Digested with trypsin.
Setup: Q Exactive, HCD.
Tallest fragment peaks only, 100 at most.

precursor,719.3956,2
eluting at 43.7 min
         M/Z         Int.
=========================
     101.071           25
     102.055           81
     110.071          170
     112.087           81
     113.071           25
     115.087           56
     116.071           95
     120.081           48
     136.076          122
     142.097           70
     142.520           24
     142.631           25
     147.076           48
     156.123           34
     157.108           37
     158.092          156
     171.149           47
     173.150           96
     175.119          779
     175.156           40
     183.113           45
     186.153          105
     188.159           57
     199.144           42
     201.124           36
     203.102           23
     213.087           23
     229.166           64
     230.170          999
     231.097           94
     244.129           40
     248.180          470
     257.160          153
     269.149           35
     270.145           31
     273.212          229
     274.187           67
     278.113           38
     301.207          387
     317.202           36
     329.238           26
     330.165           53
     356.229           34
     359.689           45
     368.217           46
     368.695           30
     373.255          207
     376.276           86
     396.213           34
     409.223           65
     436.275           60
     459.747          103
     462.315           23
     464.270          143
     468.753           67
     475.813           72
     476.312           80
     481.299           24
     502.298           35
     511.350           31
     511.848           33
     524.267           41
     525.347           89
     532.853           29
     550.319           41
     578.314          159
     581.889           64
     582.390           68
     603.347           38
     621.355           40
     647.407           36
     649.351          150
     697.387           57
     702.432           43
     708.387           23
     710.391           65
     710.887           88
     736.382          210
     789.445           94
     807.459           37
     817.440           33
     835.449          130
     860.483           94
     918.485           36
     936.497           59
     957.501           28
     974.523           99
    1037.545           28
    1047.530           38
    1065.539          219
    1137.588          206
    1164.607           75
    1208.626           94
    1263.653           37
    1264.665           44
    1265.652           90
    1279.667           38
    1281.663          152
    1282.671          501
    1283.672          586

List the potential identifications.
[+229.1629]-AYNASVTEVVR
Confidence: very strong, 99%

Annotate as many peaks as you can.
230.170 -> intact tag, 175.119 -> y1, 301.207 -> b1, 273.212 -> a1, 1065.539 -> b8, 736.382 -> b5, 373.255 -> y3, 1137.588 -> y10, 578.314 -> b3, 158.092 -> y1-NH3, 257.160 -> y2-NH3, 649.351 -> b4, 464.270 -> b2, 835.449 -> b6, 136.076 -> imm Y, 974.523 -> y9, 231.097 -> int. TE, 860.483 -> y8, 789.445 -> y7, 710.887 -> p-NH3²⁺, 102.055 -> imm E, 112.087 -> imm R-NH3, 1164.607 -> b9, 274.187 -> y2, 710.391 -> p-H2O²⁺, 436.275 -> a2, 936.497 -> b7, 330.165 -> int. VTE, 171.149 -> int. VV-CO, 183.113 -> int. VT-H2O, 199.144 -> int. VV, 550.319 -> a3, 621.355 -> a4, 278.113 -> int. YN, 1047.530 -> b8-H2O, 603.347 -> y5, 807.459 -> a6, 157.108 -> y1-H2O, 918.485 -> b7-H2O, 201.124 -> int. VT, 502.298 -> y4, 356.229 -> y3-NH3, 817.440 -> b6-H2O, 1037.545 -> a8, 957.501 -> y9-NH3, 708.387 -> a5, 203.102 -> int. TE-CO, 213.087 -> int. TE-H2O

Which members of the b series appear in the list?
b1, b2, b3, b4, b5, b6, b7, b8 and b9.

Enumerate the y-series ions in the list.
y1, y2, y3, y4, y5, y7, y8, y9 and y10.

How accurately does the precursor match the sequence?
The theoretical m/z is 719.3986, which gives an error of -4.2 ppm.